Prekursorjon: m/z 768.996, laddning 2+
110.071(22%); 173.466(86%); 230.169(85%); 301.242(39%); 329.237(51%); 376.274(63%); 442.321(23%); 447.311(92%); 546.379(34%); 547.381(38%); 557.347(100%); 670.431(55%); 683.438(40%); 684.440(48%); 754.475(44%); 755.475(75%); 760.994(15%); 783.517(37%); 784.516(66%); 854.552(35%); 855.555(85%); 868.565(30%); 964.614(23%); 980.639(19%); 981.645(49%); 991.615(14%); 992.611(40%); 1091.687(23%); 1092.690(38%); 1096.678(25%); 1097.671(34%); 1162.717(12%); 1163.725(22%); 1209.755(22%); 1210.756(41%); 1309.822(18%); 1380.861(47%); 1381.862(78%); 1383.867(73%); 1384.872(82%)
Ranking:
1. [TMT6plex]-VLDLIAHVAK[TMT6plex], near certain
Elemental formula: C66[13C]8H127N15[15N]2O17; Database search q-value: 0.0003; From protein: Glyceraldehyde-3-phosphate dehydrogenase (CTHT_0004880, G0RXZ8); Location: 323-332
Fragment annotation:
m/z 110.071: H immonium
m/z 230.169: intact tag
m/z 301.242: a(1)
m/z 329.237: b(1)
m/z 376.274: y(1)
m/z 442.321: b(2)
m/z 447.311: y(2)
m/z 546.379: y(3)
m/z 557.347: b(3)
m/z 670.431: b(4)
m/z 683.438: y(4)
m/z 754.475: y(5)
m/z 783.517: b(5)
m/z 854.552: b(6)
m/z 980.639: y(7)
m/z 991.615: b(7)

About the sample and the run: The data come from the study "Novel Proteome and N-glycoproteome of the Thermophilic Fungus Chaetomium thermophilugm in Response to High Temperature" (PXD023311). The biological source of the sample is Thermochaetoides thermophila. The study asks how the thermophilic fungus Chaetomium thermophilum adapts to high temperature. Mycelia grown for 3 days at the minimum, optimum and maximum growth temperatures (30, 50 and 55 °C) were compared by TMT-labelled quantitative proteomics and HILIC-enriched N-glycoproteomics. Sample conditions: strain: CGMCC 3.17990; material: mycelium; medium: CCM medium; time: 3 days growth; temperature: 30, 50 and 55 °C mixed in one TMT set; fraction: 7. Peptides were produced with trypsin as the protease. Instrument and fragmentation method: Q Exactive Plus, HCD.